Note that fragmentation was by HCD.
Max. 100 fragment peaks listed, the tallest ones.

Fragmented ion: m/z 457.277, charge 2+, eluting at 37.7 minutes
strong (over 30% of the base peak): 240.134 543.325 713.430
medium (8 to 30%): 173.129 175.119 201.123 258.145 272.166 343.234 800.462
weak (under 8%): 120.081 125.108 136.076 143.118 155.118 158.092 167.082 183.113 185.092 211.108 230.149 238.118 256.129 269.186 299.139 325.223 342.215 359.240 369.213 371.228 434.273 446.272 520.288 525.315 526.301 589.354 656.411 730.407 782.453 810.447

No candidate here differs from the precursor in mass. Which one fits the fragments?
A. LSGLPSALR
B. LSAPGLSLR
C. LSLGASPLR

LSGLPSALR, option A.

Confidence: firm
Fragment assignments: y1 at 175.119, y3 at 359.240, y4 at 446.272, y5 at 543.325, y5++ at 272.166, y6 at 656.411, y7 at 713.430, y8 at 800.462, b2 at 201.123, b3 at 258.145, b4 at 371.228, y1-NH3 at 158.092, y3-NH3 at 342.215, y5-H2O at 525.315, y5-NH3 at 526.301, y8-H2O at 782.453, b2-H2O at 183.113, b3-H2O at 240.134, a2 at 173.129, a3 at 230.149, a4 at 343.234, internal PS-H2O at 167.082, internal PS at 185.092, internal PSA-H2O at 238.118, internal PSA at 256.129, internal LPSA at 369.213